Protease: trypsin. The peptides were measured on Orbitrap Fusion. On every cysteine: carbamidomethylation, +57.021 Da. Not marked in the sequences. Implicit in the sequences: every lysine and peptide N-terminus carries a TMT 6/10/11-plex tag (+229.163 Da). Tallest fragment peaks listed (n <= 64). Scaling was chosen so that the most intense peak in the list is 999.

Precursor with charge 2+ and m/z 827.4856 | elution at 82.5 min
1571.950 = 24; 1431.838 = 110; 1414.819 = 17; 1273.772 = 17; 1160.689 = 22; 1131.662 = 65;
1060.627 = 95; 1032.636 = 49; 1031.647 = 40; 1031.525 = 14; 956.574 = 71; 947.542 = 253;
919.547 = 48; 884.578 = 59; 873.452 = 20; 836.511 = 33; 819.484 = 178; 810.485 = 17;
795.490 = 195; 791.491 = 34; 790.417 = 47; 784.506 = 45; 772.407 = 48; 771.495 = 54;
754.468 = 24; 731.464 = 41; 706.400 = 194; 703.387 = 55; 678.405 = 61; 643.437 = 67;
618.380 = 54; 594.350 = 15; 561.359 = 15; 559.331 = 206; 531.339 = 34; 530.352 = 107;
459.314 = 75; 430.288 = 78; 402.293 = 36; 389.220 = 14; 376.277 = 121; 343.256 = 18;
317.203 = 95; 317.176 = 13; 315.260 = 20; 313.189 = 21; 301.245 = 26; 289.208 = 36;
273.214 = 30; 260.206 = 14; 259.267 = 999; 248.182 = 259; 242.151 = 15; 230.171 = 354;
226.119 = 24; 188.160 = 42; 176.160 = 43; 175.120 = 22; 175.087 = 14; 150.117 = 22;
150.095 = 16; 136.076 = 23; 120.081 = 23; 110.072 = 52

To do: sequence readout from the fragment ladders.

Converting the precursor at m/z 827.4856 (2+) to neutral mass gives 1652.957 Da.

Take a proton (1.007) as the start and read the b series from the N-terminus:
b1 317.203: +316.196 = S with the terminal +229.16
b2 430.288: +113.085 = L/I
b3 559.331: +129.043 = E
b4 706.400: +147.069 = F
b5 819.484: +113.084 = L/I
b6 947.542: +128.058 = Q
b7 1060.627: +113.085 = L/I
b8 1131.662: +71.035 = A
Last b ion to MH+ minus water: 504.29 = a gap consistent with K(+229.16) + M(+15.99)

These steps get as far as SLEFLQLA{504.29}, leaving the gaps open. Any L could be I.

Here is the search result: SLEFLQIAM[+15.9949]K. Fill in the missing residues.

504.29 Da is M[+15.9949]K[+229.1629], whose residues add up to 504.293.
Total: 1652.958 Da calculated, 1652.957 Da from the precursor.

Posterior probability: 99%
Fragment ions: 376.277 [y1] | 594.350 [y3] | 317.203 [b1] | 430.288 [b2] | 559.331 [b3] | 706.400 [b4] | 819.484 [b5] | 947.542 [b6] | 1060.627 [b7] | 1131.662 [b8] | 459.314 [y2-CH4SO] | 530.352 [y3-CH4SO] | 643.437 [y4-CH4SO] | 771.495 [y5-CH4SO] | 884.578 [y6-CH4SO] | 1031.647 [y7-CH4SO] | 1160.689 [y8-CH4SO] | 1273.772 [y9-CH4SO] | 289.208 [a1] | 402.293 [a2] | 531.339 [a3] | 678.405 [a4] | 791.491 [a5] | 919.547 [a6] | 1032.636 [a7] | 795.490 [precursor-CH4SO²⁺] | 313.189 [QIA internal] | 389.220 [FLQ internal] | 120.081 [imm(F)] | 230.171 [whole tag]